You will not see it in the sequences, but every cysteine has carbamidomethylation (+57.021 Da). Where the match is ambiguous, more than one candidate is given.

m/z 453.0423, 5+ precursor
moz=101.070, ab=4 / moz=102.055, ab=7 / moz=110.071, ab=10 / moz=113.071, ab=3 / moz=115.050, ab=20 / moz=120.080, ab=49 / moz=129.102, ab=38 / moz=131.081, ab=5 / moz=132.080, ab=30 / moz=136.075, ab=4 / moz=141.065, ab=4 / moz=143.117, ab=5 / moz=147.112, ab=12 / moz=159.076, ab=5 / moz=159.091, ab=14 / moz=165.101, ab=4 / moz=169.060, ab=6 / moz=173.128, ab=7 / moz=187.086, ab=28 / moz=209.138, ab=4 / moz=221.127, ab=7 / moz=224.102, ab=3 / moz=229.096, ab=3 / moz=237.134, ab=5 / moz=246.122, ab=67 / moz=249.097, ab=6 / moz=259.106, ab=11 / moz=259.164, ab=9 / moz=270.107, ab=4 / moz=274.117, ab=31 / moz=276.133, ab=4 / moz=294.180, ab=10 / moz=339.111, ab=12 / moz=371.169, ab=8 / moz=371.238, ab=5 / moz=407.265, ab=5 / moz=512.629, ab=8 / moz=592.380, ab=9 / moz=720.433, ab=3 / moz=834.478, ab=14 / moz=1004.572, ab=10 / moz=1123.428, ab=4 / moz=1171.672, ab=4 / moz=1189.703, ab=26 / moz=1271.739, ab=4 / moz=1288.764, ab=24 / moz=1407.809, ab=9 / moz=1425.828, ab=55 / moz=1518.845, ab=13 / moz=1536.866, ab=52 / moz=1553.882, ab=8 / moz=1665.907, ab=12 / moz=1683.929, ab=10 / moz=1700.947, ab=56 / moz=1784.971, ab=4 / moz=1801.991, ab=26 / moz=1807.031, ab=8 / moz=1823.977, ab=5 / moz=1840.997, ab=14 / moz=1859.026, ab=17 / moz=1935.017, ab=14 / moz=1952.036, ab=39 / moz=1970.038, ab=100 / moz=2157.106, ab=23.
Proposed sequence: SWEGTFQHVGKAVNQGKIFK - 99%
Chemical formula: C104H157N29O28 | Monoisotopic mass: 2260.1753 Da | Precursor mass error: -0.1 ppm | Share of listed intensity explained: 72% | Backbone bonds with an ion: 15 of 19 | Organism: Mus musculus | Stretches of unproven order: S1-W2, G10-K11, A12-V13, G16-K17
Identified fragments: 147.112 is y1; 294.180 is y2; 407.265 is y3; 592.380 is y5; 720.433 is y6; 834.478 is y7; 1004.572 is y9; 1189.703 is y11; 1288.764 is y12; 1425.828 is y13; 1553.882 is y14; 1700.947 is y15; 1801.991 is y16; 1859.026 is y17; 274.117 is b2; 129.102 is y1-H2O; 1271.739 is y12-NH3; 1536.866 is y14-NH3; 1683.929 is y15-NH3; 1784.971 is y16-NH3; 1840.997 is y17-H2O; 1970.038 is y18-H2O; 2157.106 is y19-NH3; 246.122 is a2; 131.081 is internal GT-CO; 141.065 is internal GT-H2O; 159.076 is internal GT; 209.138 is internal HV-CO; 237.134 is internal HV; 276.133 is internal FQ; 101.070 is imm Q; 102.055 is imm E; 110.071 is imm H; 120.080 is imm F; 159.091 is imm W

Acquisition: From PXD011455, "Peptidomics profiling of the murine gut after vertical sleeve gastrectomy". The origin of the sample is Mus musculus. Recorded for this sample: extract: 80% acetonitrile supernatant, HLB solid phase extraction, reduced and alkylated peptides. No digest: the peptides were measured without adding a protease. MS used: Q Exactive.